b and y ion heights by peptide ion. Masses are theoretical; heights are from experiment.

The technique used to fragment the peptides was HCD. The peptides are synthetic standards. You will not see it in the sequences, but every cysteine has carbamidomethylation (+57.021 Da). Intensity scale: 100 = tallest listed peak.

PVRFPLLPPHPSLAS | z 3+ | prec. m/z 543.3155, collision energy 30
> 106.050;7 = y1
> 177.087;10 = y2
> 197.128;2 = b2
> 250.653;8 = b4^2
> 290.171;1 = y3
> 299.179;28 = b5^2
> 353.230;5 = b3
> 355.721;39 = b6^2
> 403.214;6 = y8^2
> 412.263;15 = b7^2
> 460.789;10 = b8^2
> 474.256;14 = y5
> 500.298;16 = b4
> 509.316;4 = b9^2
> 577.845;13 = b10^2
> 597.351;1 = b5
> 611.315;13 = y6
> 626.372;1 = b11^2
> 669.888;10 = b12^2
> 708.367;13 = y7
> 710.435;100 = b6
> 716.409;2 = y13^2
> 726.430;16 = b13^2
> 761.948;14 = b14^2
> 765.943;1 = y14^2
> 805.420;98 = y8
> 823.519;43 = b7
> 918.504;8 = y9
> 1017.624;1 = b9
> 1031.588;1 = y10
> 1154.683;7 = b10

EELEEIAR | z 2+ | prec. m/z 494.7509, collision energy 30
> 175.119;15 = y1
> 246.156;36 = y2
> 259.092;34 = b2
> 309.166;1 = y5^2
> 359.240;38 = y3
> 365.708;8 = y6^2
> 372.177;10 = b3
> 488.283;88 = y4
> 501.219;1 = b4
> 617.325;100 = y5
> 730.409;77 = y6
> 859.452;5 = y7

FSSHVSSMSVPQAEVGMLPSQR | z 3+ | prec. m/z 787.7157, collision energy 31
> 175.119;7 = y1
> 459.199;8 = b4
> 487.262;46 = y4
> 558.267;22 = b5
> 600.346;12 = y5
> 645.299;5 = b6
> 656.838;9 = y12^2
> 673.314;6 = b13^2
> 731.387;14 = y6
> 787.369;18 = b15^2
> 788.408;100 = y7
> 863.372;13 = b8
> 887.477;27 = y8
> 950.404;19 = b9
> 1016.519;20 = y9
> 1049.472;33 = b10
> 1087.556;20 = y10
> 1215.615;6 = y11
> 1274.583;4 = b12
> 1312.668;11 = y12

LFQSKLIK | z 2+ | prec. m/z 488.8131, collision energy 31
> 147.113;27 = y1
> 260.197;10 = y2
> 261.160;27 = b2
> 358.737;8 = y6^2
> 373.281;9 = y3
> 389.218;7 = b3
> 432.271;57 = y7^2
> 476.250;4 = b4
> 501.376;7 = y4
> 588.408;45 = y5
> 604.345;11 = b5
> 716.466;100 = y6
> 830.513;7 = b7
> 863.535;47 = y7

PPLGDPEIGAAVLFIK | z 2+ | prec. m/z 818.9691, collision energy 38
> 147.113;62 = y1
> 195.113;6 = b2
> 260.197;42 = y2
> 308.197;10 = b3
> 365.218;10 = b4
> 407.265;31 = y3
> 480.245;100 = b5
> 520.349;17 = y4
> 619.418;11 = y5
> 706.341;25 = b7
> 819.425;33 = b8
> 876.446;34 = b9
> 931.598;12 = y9
> 947.483;37 = b10
> 1018.520;83 = b11
> 1117.589;57 = b12
> 1157.693;27 = y11
> 1230.673;16 = b13

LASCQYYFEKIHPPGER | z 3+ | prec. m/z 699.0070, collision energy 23
> 175.119;7 = y1
> 185.128;36 = b2
> 272.160;10 = b3
> 278.148;11 = y5^2
> 346.677;9 = y6^2
> 432.191;4 = b4
> 458.236;5 = y4
> 467.267;9 = y8^2
> 531.788;4 = y9^2
> 555.289;53 = y5
> 605.322;16 = y10^2
> 686.854;32 = y11^2
> 692.347;33 = y6
> 768.386;38 = y12^2
> 770.866;42 = b12^2
> 832.415;30 = y13^2
> 912.430;21 = y14^2
> 955.946;100 = y15^2
> 960.951;6 = b16^2
> 991.465;19 = y16^2

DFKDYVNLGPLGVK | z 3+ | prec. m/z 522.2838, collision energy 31
> 147.113;6 = y1
> 246.181;3 = y2
> 257.173;15 = y5^2
> 263.103;5 = b2
> 285.684;4 = y6^2
> 303.203;16 = y3
> 335.148;1 = b5^2
> 342.226;4 = y7^2
> 384.682;1 = b6^2
> 391.198;3 = b3
> 399.248;1 = y8^2
> 416.287;7 = y4
> 441.703;5 = b7^2
> 498.245;1 = b8^2
> 506.225;11 = b4
> 513.340;58 = y5
> 526.756;1 = b9^2
> 570.361;100 = y6
> 575.282;1 = b10^2
> 651.874;6 = y12^2
> 669.288;48 = b5
> 683.445;30 = y7
> 725.409;1 = y13^2
> 768.356;20 = b6
> 797.488;29 = y8
> 882.399;19 = b7
> 896.556;1 = y9
> 995.483;1 = b8
> 1052.505;1 = b9
> 1059.620;1 = y10
> 1174.647;1 = y11

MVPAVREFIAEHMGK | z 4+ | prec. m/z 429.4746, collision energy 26
> 147.113;4 = y1
> 204.134;4 = y2
> 231.116;13 = b2
> 236.620;2 = y4^2
> 335.175;7 = y3
> 336.660;3 = y6^2
> 439.564;1 = y11^3
> 463.243;3 = y12^3
> 472.234;5 = y4
> 495.594;100 = y13^3
> 601.276;5 = y5
> 609.308;1 = y10^2
> 658.843;12 = y11^2
> 672.313;15 = y6
> 694.361;28 = y12^2
> 742.888;3 = y13^2
> 785.397;2 = y7

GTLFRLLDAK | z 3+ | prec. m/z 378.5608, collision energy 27
> 147.113;25 = y1
> 159.076;20 = b2
> 218.150;100 = y2
> 272.160;1 = b3
> 333.177;8 = y3
> 344.711;1 = b6^2
> 358.227;4 = y6^2
> 431.761;54 = y7^2
> 446.261;3 = y4
> 488.303;68 = y8^2
> 494.285;1 = b9^2
> 538.827;2 = y9^2
> 559.345;4 = y5
> 575.330;1 = b5
> 688.414;1 = b6
> 715.446;2 = y6
> 801.498;1 = b7
> 862.515;2 = y7

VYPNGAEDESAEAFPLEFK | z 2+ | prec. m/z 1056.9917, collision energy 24
> 147.113;1 = y1
> 263.139;2 = b2
> 294.181;4 = y2
> 360.192;1 = b3
> 423.224;1 = y3
> 474.235;1 = b4
> 531.256;1 = b5
> 536.308;1 = y4
> 602.293;2 = b6
> 633.361;16 = y5
> 731.336;1 = b7
> 780.429;4 = y6
> 846.363;1 = b8
> 851.466;3 = y7
> 877.399;1 = y16^2
> 925.926;100 = y17^2
> 975.405;1 = b9
> 980.509;2 = y8
> 1007.457;6 = y18^2
> 1051.546;2 = y9
> 1062.438;1 = b10
> 1133.475;1 = b11
> 1138.578;3 = y10
> 1262.517;1 = b12
> 1267.620;2 = y11
> 1333.554;1 = b13
> 1382.647;3 = y12
> 1480.623;1 = b14
> 1511.690;3 = y13
> 1582.727;1 = y14
> 1639.749;2 = y15
> 1690.760;1 = b16
> 1753.792;1 = y16
> 1819.802;1 = b17
> 1850.844;2 = y17

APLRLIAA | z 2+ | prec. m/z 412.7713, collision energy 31
> 161.092;63 = y2
> 169.097;18 = b2
> 219.645;6 = b4^2
> 274.176;1 = y3
> 276.187;15 = b5^2
> 282.181;2 = b3
> 332.729;32 = b6^2
> 368.247;4 = b7^2
> 377.253;47 = y7^2
> 438.282;34 = b4
> 543.361;23 = y5
> 551.366;63 = b5
> 656.445;92 = y6
> 664.450;100 = b6
> 735.488;28 = b7
> 753.498;56 = y7

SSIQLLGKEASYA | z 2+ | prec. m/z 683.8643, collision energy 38
> 175.071;38 = b2
> 253.118;100 = y2
> 288.155;40 = b3
> 340.150;7 = y3
> 416.214;89 = b4
> 476.261;9 = y9^2
> 529.298;48 = b5
> 540.230;5 = y5
> 642.382;16 = b6
> 668.325;20 = y6
> 699.404;24 = b7
> 725.346;54 = y7
> 838.430;33 = y8
> 951.515;16 = y9
> 956.541;16 = b9
> 1027.578;9 = b10
> 1079.573;3 = y10
> 1114.610;9 = b11

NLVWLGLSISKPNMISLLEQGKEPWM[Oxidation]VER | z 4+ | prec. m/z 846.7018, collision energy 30
> 175.119;15 = y1
> 228.134;97 = b2
> 327.203;100 = b3
> 513.282;28 = b4
> 574.282;5 = y9^2
> 626.366;13 = b5
> 777.429;6 = b14^2
> 815.917;11 = y13^2
> 833.397;39 = y6
> 859.433;9 = y14^2
> 863.445;17 = y22^3
> 920.147;51 = y24^3
> 957.842;32 = y25^3
> 962.440;18 = y7
> 994.526;9 = b26^3
> 1019.868;57 = y26^3
> 1052.891;30 = y27^3
> 1087.043;37 = y18^2
> 1147.556;10 = y9
> 1194.606;18 = y20^2
> 1275.615;10 = y10

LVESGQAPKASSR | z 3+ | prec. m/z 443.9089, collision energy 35
> 175.119;10 = y1
> 213.160;24 = b2
> 262.151;2 = y2
> 274.661;2 = y5^2
> 323.188;15 = y6^2
> 349.183;8 = y3
> 358.706;8 = y7^2
> 420.220;17 = y4
> 422.735;4 = y8^2
> 451.246;25 = y9^2
> 486.256;7 = b5
> 494.762;55 = y10^2
> 548.315;6 = y5
> 559.283;82 = y11^2
> 608.818;24 = y12^2
> 645.368;100 = y6
> 716.405;34 = y7
> 844.464;4 = y8
> 901.485;8 = y9
> 988.517;9 = y10